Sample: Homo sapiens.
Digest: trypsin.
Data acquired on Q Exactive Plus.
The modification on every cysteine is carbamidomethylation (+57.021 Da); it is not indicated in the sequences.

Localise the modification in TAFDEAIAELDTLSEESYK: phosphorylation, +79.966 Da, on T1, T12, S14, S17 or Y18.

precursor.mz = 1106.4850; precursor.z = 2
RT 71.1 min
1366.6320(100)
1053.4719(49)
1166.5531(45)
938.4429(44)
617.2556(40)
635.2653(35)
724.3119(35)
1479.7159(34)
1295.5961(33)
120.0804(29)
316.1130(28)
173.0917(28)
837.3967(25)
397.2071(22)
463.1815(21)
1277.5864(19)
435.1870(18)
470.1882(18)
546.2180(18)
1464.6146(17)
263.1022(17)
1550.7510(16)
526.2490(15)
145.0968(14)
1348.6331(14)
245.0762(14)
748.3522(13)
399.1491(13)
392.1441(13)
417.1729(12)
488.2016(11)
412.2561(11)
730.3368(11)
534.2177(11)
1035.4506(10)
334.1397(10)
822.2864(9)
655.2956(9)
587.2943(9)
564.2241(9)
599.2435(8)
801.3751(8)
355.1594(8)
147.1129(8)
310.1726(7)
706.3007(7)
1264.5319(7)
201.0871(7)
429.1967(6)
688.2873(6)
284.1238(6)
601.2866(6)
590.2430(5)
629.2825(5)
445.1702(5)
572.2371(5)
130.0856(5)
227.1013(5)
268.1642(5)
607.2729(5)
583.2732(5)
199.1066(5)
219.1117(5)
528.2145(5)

The fragment evidence, y_6 at 822.2864 and b_12 at 1277.5864, agrees with S14 but not with T12. On the basis of y_3 at 397.2071, y_4 at 526.2490 and y_5 at 655.2956, the site that fits is S14, not S17. When tested against y_3 at 397.2071, y_4 at 526.2490 and y_5 at 655.2956, the placement at S14 holds and the placement at Y18 does not. Site: S14. Peptide: TAFDEAIAELDTLS[Phospho]EESYK.

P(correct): 99%
Marked peaks:
147.11	y_1
310.17	y_2
397.21	y_3
526.25	y_4
655.30	y_5
822.29	y_6
1264.53	y_10
1464.61	y_12
173.09	b_2
435.19	b_4
564.22	b_5
635.27	b_6
748.35	b_7
1277.59	b_12
130.09	y_1-NH3
724.31	y_6-H3PO4
837.40	y_7-H3PO4
938.44	y_8-H3PO4
1053.47	y_9-H3PO4
1166.55	y_10-H3PO4
1295.60	y_11-H3PO4
688.29	y_11-H2O 2+
1366.63	y_12-H3PO4
1479.72	y_13-H3PO4
1550.75	y_14-H3PO4
417.17	b_4-H2O
546.22	b_5-H2O
617.26	b_6-H2O
730.34	b_7-H2O
801.38	b_8-H2O
145.10	a_2
607.27	a_6
201.09	int EA
219.11	int AF
245.08	int DE
263.10	int FD
316.11	int DEA
334.14	int AFD
392.14	int FDE
429.20	int DEAI
463.18	int AFDE
120.08	immonium F